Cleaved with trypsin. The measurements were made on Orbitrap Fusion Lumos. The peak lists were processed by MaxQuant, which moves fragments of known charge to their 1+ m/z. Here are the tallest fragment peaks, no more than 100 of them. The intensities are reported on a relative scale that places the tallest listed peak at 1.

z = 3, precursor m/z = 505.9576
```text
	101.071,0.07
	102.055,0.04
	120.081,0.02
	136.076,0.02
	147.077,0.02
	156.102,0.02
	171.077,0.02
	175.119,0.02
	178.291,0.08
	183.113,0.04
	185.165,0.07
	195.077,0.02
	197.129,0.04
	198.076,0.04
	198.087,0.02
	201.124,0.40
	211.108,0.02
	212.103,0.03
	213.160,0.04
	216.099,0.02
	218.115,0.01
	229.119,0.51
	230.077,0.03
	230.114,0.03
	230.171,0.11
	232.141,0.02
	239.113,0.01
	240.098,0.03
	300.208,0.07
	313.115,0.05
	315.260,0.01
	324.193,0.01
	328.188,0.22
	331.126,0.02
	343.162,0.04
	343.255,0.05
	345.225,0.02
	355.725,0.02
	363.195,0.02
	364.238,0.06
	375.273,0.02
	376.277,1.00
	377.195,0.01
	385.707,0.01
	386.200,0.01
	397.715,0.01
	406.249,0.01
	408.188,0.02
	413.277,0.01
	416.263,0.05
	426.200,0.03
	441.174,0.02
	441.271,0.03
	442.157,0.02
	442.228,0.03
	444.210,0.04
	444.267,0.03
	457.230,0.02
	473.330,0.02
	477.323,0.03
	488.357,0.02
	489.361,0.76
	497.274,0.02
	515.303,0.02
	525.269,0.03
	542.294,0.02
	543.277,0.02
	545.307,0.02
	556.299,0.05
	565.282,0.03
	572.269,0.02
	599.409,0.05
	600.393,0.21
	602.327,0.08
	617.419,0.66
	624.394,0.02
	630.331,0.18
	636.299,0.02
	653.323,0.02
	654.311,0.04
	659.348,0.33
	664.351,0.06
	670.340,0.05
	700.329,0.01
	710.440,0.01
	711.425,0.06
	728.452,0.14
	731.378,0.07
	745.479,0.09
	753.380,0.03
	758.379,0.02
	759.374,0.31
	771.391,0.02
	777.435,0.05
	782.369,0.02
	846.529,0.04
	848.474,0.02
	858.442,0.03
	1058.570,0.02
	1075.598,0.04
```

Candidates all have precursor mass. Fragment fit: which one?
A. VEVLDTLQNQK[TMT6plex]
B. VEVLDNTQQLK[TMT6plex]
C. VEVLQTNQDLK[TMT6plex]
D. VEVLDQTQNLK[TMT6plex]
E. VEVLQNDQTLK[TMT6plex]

B, namely VEVLDNTQQLK[TMT6plex]. Totals of matched b and y ions: 6 for A, 12 for B, 6 for C, 7 for D and 6 for E.

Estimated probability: 0.99
Annotated peaks: y1 (376.277); y2 (489.361); y3 (617.419); y4 (745.479); y5 (846.529); y7 (1075.598); b2 (229.119); b3 (328.188); b4 (441.271); b5 (556.299); b6 (670.340); b7 (771.391); y3-H2O (599.409); y3-NH3 (600.393); y4-NH3 (728.452); y7-NH3 (1058.570); b2-H2O (211.108); b7-H2O (753.380); a2 (201.124); a4 (413.277); internal VL-CO (185.165); internal NT-H2O (198.087); internal TQ-H2O (212.103); internal VL (213.160); internal NT (216.099); internal DN (230.077); internal TQ (230.114); internal DNT-H2O (313.115); internal DNT (331.126); internal LDN (343.162); internal VLDN (442.228); internal LDNT (444.210); internal EVLD (457.230); imm. Q (101.071); imm. E (102.055); intact tag (230.171)